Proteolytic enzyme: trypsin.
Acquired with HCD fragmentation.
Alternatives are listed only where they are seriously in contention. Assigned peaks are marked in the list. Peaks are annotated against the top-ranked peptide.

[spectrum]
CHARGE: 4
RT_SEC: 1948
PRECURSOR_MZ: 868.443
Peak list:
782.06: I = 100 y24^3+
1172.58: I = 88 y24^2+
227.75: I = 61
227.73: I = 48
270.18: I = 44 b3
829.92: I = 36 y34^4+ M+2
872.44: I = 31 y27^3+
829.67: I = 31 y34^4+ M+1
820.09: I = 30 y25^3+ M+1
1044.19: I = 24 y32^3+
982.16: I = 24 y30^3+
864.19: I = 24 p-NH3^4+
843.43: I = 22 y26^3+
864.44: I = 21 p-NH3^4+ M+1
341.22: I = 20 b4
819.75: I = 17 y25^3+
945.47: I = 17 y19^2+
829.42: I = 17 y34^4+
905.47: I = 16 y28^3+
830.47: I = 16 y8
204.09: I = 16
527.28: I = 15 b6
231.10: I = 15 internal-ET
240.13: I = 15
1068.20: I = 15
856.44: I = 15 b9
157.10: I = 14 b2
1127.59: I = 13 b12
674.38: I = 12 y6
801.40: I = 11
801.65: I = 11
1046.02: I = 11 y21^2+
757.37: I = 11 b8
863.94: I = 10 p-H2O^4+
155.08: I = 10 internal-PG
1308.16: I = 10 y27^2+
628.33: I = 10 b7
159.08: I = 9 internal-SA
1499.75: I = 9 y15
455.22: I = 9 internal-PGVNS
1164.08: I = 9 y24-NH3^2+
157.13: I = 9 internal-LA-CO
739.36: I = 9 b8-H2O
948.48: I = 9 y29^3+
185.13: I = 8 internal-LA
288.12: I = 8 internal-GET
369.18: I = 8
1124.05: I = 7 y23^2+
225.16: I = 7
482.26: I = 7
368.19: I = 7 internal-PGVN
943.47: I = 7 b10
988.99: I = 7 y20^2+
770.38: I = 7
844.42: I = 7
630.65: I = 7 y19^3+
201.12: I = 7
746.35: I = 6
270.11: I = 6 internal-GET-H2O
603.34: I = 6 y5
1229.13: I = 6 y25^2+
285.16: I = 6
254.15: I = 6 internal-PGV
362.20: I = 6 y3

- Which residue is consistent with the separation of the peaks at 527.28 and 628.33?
  The gap amounts to 101.05; the matching residue is threonine (T) at residue mass 101.05.

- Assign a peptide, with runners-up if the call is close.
  1) GVLAGETEVSALPGVNSPGHVESAGSTHGVALQQSK (0.99)